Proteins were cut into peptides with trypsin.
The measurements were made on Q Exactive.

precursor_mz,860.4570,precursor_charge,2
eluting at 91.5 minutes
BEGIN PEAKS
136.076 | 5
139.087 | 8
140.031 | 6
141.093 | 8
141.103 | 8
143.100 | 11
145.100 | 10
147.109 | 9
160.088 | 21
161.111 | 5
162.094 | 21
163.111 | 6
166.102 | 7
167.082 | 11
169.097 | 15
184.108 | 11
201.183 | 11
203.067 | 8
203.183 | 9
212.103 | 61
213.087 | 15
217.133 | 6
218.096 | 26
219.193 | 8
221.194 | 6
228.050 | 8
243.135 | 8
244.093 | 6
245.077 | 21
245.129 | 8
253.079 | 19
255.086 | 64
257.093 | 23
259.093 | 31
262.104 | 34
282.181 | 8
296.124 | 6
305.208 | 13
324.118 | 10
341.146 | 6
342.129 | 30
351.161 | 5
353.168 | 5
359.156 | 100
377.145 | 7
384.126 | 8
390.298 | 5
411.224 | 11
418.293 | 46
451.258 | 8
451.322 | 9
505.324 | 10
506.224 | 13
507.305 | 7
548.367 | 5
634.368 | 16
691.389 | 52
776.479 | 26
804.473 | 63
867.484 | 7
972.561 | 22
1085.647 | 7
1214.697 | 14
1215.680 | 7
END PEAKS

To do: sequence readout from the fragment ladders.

From precursor m/z 860.4570 and charge 2+, the neutral mass comes to 1718.899 Da.

y ions: C-terminus first, starting mass water plus a proton (19.018):
y2 262.104: +243.086 = a gap that could be D + Q, or E + N, or G + W
y3 359.156: +97.052 = P
y4 506.224: +147.068 = F
Intact peptide (MH+) less the final y ion: 1213.68 = a gap of unknown composition

For the b series, read from the N-terminus and start from a proton (1.007):
b1 418.293: +417.286 = L/I with the terminal +304.21
b2 505.324: +87.031 = S
b3 634.368: +129.044 = E
b4 691.389: +57.021 = G
b5 804.473: +113.084 = L/I
b7 972.561: +168.088 = a gap that could be A + P
b8 1085.647: +113.086 = L/I
b9 1214.697: +129.050 = E

Putting the steps together: (itraq8)-LSEGL{168.088}LEFP{243.086}. This is not a full sequence. Each L may be isoleucine.

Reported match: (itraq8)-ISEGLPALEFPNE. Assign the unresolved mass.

PA accounts for the 168.088 gap (calc. 168.090).
NE accounts for the 243.086 gap (calc. 243.086).
The peptide's calculated mass is 1718.903 Da.

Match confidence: 0.99
Fragment annotation: y2 = 262.104 | y3 = 359.156 | y4 = 506.224 | b1 = 418.293 | b2 = 505.324 | b3 = 634.368 | b4 = 691.389 | b5 = 804.473 | b7 = 972.561 | b8 = 1085.647 | b9 = 1214.697 | y2-H2O = 244.093 | y2-NH3 = 245.077 | y3-H2O = 341.146 | y3-NH3 = 342.129 | a1 = 390.298 | a5 = 776.479 | internal-PA-CO = 141.103 | internal-PA = 169.097 | internal-PN-CO = 184.108 | internal-PN = 212.103 | internal-FP-CO = 217.133 | internal-LE = 243.135 | internal-FP = 245.129 | internal-LPA = 282.181 | internal-PALE = 411.224